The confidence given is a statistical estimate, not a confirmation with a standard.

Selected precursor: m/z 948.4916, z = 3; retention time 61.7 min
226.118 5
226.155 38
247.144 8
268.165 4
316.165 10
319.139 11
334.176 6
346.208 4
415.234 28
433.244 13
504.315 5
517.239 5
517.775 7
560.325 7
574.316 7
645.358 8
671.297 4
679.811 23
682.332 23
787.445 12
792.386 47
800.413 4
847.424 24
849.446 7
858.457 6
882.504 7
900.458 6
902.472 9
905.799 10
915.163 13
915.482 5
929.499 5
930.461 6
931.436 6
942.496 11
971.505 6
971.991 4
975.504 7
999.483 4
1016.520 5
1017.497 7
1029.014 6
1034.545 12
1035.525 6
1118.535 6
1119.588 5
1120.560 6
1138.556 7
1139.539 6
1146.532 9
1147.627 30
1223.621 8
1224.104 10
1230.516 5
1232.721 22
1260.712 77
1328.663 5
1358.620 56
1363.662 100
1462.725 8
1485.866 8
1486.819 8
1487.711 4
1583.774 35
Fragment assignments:
m/z 1260.712: b11
m/z 1358.620: y12
m/z 792.386: y14(2+)
m/z 226.155: int(PK)
m/z 1583.774: y14
m/z 1147.627: b10
m/z 679.811: y12(2+)
m/z 1232.721: a11
m/z 1034.545: b9
m/z 787.445: y7
m/z 942.496: p-H2O(3+)
m/z 902.472: y8
m/z 1146.532: y10
m/z 1485.866: b13
m/z 517.775: b9(2+)
m/z 574.316: b10(2+)
m/z 1017.497: y9
m/z 1029.014: b18(2+)
m/z 971.505: b17(2+)
m/z 1016.520: b9-H2O
m/z 999.483: y9-H2O
m/z 671.297: y12-NH3(2+)
Leading candidate: FTVTRPFQGLIPKPDEDDANRLGEK (confidence 0.90)
Mods: none | Molecular formula: C126H199N35O40 | Calculated monoisotopic mass: 2842.4614 Da | Share of listed intensity explained: 50% | Bonds covered: 8 of 24 | Precursor neutral mass: 2842.453 Da

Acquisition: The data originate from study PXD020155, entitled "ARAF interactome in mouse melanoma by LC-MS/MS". The analysed material came from Mus musculus. The sample: strain: NRAS-mutated mouse melanoma cells; material: cultured melanoma cells; medium: HAM F-12 with 10% fetal bovine serum; extract: anti-ARAF immunoprecipitation, on-bead tryptic digest. The proteins underwent trypsin digestion. The fragmentation method was HCD, and the measurements were made on Q Exactive HF-X.